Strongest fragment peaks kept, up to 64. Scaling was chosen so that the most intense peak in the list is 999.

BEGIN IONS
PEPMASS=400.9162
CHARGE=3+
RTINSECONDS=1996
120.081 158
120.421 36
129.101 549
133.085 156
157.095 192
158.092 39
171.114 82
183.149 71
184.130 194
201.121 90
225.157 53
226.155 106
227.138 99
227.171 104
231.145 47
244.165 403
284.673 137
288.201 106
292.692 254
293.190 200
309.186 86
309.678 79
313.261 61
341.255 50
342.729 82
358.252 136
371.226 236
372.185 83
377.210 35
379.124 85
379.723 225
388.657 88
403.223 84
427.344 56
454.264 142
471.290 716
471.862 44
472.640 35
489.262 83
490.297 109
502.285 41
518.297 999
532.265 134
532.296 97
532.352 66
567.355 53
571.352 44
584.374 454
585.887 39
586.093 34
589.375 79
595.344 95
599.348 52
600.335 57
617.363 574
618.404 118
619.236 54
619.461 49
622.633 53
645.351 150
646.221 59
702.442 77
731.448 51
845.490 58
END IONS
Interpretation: KIEFVLNLPK
Estimated confidence: 0.99
Alternatives: none in contention
Chemical formula: C58H97N13O14; Calculated mass: 1199.7278 Da; Cleavages seen: 5 of 9; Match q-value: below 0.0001; Precursor neutral mass: 1199.727 Da; Stretches of unproven order: K1-E3, N7-L8, P9-K10
Peak assignments:
imm(F): 120.081
y1-H2O+: 129.101
b2-NH3+: 225.157
y2-H2O+: 226.155
y2-NH3+: 227.138
y2+: 244.165
y5++: 292.692
b5++: 309.186
b3+: 371.226
y4-NH3+: 454.264
y4+: 471.290
a4+: 490.297
b4+: 518.297
y5-NH3+: 567.355
y5+: 584.374
b5-H2O+: 599.348
b5-NH3+: 600.335
b5+: 617.363

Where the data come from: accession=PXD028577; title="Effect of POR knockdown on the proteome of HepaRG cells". Material from Homo sapiens was analysed. Recorded for this sample: strain: HepaRG; material: differentiated HepaRG cells; genotype: vector control. Cleaved with trypsin. The mass spectrometer was 6550 iFunnel Q-TOF LC/MS.